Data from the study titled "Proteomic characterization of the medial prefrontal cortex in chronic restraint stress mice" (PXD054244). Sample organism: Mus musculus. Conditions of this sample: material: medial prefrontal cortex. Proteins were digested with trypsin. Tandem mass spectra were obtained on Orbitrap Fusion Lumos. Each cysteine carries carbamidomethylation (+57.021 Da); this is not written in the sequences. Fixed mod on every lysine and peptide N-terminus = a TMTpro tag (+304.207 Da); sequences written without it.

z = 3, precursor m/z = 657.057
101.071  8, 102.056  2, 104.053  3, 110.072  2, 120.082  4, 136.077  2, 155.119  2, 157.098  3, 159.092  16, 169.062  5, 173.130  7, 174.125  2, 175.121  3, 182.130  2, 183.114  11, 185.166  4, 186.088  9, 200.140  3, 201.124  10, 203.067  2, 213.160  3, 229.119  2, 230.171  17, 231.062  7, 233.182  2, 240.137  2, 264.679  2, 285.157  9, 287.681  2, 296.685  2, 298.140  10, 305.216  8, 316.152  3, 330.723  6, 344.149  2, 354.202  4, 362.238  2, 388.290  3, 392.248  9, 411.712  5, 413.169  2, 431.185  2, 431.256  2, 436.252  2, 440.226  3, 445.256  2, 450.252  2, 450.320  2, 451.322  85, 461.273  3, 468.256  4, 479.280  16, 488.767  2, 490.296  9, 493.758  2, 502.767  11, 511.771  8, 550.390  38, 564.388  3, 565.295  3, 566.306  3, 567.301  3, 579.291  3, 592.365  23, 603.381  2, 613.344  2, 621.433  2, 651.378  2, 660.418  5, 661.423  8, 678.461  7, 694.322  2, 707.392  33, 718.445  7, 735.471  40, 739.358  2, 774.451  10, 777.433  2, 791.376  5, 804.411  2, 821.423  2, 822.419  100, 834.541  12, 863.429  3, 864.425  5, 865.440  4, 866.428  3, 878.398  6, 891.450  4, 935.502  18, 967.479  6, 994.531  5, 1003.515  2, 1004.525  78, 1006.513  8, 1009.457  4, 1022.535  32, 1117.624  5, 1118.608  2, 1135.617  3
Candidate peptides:
  SSLDDLSIVGQVK | firm
PTMs: only the fixed ones | Formula: C74[13C]14H151N17[15N]4O28 | Monoisotopic mass: 1968.1389 Da | Intensity explained: 70% | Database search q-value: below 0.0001 | Taxon: Mus musculus | Stretches of unproven order: G10-Q11
Peak identities: imm Q = 101.07; int. VG = 157.10; int. SL-CO = 173.13; int. SL-H2O = 183.11; int. IV-CO = 185.17; int. GQ = 186.09; int. SL = 201.12; int. DD-CO = 203.07; int. IV = 213.16; int. LD = 229.12; int. DD = 231.06; int. VGQ = 285.16; int. SLD-H2O = 298.14; cleaved tag = 305.22; int. SLD = 316.15; int. LDD = 344.15; b1 = 392.25; y1 = 451.32; b2-H2O = 461.27; b2 = 479.28; y2 = 550.39; b3 = 592.37; precursor-NH3 3+ = 651.38; y3-NH3 = 661.42; b4 = 707.39; y4-NH3 = 718.45; y4 = 735.47; b5-H2O = 804.41; b5 = 822.42; y5 = 834.54; b6 = 935.50; b7-H2O = 1004.53; b7 = 1022.54; b8 = 1135.62